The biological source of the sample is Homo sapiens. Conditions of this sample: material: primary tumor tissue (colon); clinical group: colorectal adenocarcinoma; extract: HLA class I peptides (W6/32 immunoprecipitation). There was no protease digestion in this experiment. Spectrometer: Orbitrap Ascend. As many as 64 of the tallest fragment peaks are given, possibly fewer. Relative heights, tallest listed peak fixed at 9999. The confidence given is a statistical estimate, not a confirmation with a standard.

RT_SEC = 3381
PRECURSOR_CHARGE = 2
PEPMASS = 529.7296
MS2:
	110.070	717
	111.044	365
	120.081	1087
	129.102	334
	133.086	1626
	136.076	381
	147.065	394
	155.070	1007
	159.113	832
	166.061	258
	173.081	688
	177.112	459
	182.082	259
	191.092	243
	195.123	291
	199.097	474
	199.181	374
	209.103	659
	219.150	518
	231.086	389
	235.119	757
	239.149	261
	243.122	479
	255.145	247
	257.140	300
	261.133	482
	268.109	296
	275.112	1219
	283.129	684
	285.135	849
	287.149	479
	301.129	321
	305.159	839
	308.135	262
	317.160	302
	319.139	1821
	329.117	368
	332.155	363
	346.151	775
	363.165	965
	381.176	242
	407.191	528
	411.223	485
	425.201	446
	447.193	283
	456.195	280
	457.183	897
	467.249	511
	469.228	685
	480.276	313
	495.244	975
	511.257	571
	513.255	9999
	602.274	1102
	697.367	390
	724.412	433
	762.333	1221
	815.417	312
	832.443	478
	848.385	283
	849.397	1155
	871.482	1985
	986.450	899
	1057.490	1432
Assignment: FHGDPHAMF (99%)
Molecular formula: C49H63N13O12S
Theoretical neutral mass: 1057.4440 Da
Precursor mass error: +0.6 ppm
Intensity explained: 15%
Protein match: DnaJ homolog subfamily B member 1 (DNAJB1, P25685)
Location: 94-102
Measured neutral mass: 1057.445 Da
Order not shown by the fragments: G3-D4, P5-H6
Fragment matches: 110.070 imm(H) | 120.081 imm(F) | 257.140 a2 | 285.135 b2 | 346.151 b6²⁺ | 447.193 b8²⁺ | 456.195 y8²⁺ | 457.183 b4 | 602.274 y5 | 762.333 b7